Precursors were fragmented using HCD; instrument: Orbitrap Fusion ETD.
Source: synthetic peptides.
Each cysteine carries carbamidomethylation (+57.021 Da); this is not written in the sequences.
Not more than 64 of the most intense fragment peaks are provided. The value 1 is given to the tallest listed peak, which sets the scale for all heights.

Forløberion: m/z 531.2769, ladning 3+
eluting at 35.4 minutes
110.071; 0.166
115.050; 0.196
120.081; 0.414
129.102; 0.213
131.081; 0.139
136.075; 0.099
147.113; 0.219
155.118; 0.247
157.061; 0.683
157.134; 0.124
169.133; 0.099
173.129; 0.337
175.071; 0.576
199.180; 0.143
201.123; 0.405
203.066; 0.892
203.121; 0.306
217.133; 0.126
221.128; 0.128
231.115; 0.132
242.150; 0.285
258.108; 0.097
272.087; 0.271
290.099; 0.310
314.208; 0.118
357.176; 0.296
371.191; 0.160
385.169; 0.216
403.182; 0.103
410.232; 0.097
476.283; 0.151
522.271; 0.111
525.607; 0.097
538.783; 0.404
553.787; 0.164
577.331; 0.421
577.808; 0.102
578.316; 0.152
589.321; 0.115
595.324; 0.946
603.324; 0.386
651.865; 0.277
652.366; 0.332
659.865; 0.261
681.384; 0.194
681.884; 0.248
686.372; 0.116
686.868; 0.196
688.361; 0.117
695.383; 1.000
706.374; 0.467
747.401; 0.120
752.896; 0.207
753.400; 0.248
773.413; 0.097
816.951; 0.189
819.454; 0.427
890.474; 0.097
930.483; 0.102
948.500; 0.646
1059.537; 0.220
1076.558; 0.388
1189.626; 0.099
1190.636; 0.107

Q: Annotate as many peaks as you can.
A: [(147.113, "y1"), (476.283, "y4"), (577.331, "y5"), (706.374, "y6"), (819.454, "y7"), (410.232, "y7²⁺"), (948.500, "y8"), (1076.558, "y9"), (538.783, "y9²⁺"), (595.324, "y10²⁺"), (651.865, "y11²⁺"), (695.383, "y12²⁺"), (752.896, "y13²⁺"), (203.066, "b2"), (290.099, "b3"), (403.182, "b4"), (129.102, "y1-H2O"), (688.361, "y6-H2O"), (930.483, "y8-H2O"), (1059.537, "y9-NH3"), (686.372, "y12-H2O²⁺"), (686.868, "y12-NH3²⁺"), (272.087, "b3-H2O"), (385.169, "b4-H2O"), (175.071, "a2"), (525.607, "precursor-NH3³⁺"), (173.129, "int SL-CO"), (201.123, "int SL"), (242.150, "int IQ"), (258.108, "int QE"), (314.208, "int SLI"), (371.191, "int IQE"), (652.366, "y11²⁺ isotope"), (753.400, "y13²⁺ isotope")]

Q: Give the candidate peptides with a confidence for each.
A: SDSLIQELETSNKK [99%]

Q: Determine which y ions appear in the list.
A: y1, y4, y5, y6, y7, y8, y9, y10, y11, y12 and y13.